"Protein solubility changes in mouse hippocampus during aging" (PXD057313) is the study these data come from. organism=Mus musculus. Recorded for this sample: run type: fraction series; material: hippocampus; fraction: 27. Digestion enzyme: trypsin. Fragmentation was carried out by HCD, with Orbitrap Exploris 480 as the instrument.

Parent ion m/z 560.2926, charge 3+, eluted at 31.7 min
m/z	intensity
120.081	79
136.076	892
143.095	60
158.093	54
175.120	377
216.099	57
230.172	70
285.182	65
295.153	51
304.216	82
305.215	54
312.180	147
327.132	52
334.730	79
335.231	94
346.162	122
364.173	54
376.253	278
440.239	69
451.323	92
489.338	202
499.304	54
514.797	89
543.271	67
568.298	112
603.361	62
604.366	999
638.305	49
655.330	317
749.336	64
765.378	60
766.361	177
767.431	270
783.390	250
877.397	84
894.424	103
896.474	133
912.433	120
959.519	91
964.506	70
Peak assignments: y1 at 175.120 | y2 at 312.180 | y3 at 440.239 | y4 at 568.298 | y5 at 655.330 | y6 at 783.390 | y7 at 912.433 | b1 at 376.253 | b2 at 489.338 | b3 at 604.366 | b4 at 767.431 | b5 at 896.474 | y1-NH3 at 158.093 | y2-NH3 at 295.153 | y5-NH3 at 638.305 | y6-H2O at 765.378 | y6-NH3 at 766.361 | y7-H2O at 894.424 | int QS at 216.099 | imm(Y) at 136.076 | tag ion at 305.215
ID: [TMTpro]-ALDYEQSQQHR
Match confidence: firm, 99%
Mods: a TMTpro tag on the N-terminus
Formula: C65[13C]7H112N20[15N]2O24
Error: +9.8 ppm
Share of listed intensity explained: 77%
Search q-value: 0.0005
Source protein: FAT atypical cadherin 1 (Fat1, A0A1L1SQU7)
Neutral mass: 1677.856 Da